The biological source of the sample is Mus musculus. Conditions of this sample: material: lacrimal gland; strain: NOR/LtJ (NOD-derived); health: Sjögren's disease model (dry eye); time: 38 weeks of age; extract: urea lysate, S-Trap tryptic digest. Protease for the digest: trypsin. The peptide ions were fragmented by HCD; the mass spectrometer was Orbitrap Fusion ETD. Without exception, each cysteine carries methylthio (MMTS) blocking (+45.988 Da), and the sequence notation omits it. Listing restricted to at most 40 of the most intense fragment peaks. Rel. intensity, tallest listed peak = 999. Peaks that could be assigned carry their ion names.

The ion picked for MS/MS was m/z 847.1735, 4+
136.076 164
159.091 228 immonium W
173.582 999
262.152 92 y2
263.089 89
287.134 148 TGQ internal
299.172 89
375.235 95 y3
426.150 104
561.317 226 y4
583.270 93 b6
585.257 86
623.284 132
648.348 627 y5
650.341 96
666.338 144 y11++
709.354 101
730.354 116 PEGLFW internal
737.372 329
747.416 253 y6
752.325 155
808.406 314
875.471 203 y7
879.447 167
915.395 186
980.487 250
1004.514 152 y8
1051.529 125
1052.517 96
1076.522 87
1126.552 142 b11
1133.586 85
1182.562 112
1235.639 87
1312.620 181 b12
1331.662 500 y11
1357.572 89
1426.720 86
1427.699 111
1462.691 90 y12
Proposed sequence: GGEEPLPEGLFWLLVTGQMPTEEQVSWLSR
Confidence in the match: highly likely
Close rivals: none in contention
Chemical formula: C154H233N37O47S
Calculated mass: 3384.6700 Da
Share of listed intensity explained: 44%
Bond coverage: 12 of 29
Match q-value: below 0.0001
Protein match: Citrate synthase, mitochondrial (Cs, Q9CZU6)
Taxon: Mus musculus
Probably co-isolated: LCYVALDFEQEMATAASSSSLEK, charge 3, m/z 847.05; its peaks: b2 263.089, b3 426.150, y6 650.341, y7 737.372, y8 808.406, y9 879.447, y10 980.487, y11 1051.529, y12 1182.562